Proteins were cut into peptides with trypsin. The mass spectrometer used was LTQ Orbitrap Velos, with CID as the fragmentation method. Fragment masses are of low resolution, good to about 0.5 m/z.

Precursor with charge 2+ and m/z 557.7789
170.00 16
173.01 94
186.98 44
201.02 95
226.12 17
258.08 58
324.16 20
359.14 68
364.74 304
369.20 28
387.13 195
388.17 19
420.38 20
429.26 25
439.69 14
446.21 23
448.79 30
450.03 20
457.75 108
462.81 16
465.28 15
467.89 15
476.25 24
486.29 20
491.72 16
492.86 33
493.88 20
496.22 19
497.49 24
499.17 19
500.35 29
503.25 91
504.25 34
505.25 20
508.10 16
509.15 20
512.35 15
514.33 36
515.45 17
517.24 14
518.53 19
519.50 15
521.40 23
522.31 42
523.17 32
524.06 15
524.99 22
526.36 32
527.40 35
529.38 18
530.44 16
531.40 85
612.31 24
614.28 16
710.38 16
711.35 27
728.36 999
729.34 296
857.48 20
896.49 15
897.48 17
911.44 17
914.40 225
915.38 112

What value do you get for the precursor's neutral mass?
1113.543 Da; that is (m/z − 1.00728) times 2.

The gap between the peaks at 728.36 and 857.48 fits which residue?
The residue matching the gap of 129.12 is glutamate (E), residue mass 129.04.

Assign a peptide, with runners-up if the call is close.
SLGEPQGNQGK (99%)

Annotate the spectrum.
446.21  y4
503.25  y5
728.36  y7
364.74  y7++
857.48  y8
914.40  y9
457.75  y9++
514.33  y10++
201.02  b2
258.08  b3
387.13  b4
612.31  b6
186.98  y2-NH3
711.35  y7-NH3
369.20  b4-H2O
173.01  a2
359.14  a4
388.17  b4 13C
504.25  y5 13C
729.34  y7 13C
915.38  y9 13C

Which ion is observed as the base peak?
The identity of the m/z 728.36 peak is y7: the last 7 residues (PQGNQGK), charge 1+.

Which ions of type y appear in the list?
y4, y5, y7, y8, y9 and y10.

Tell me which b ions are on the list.
b2, b3, b4 and b6.

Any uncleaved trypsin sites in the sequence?
None present.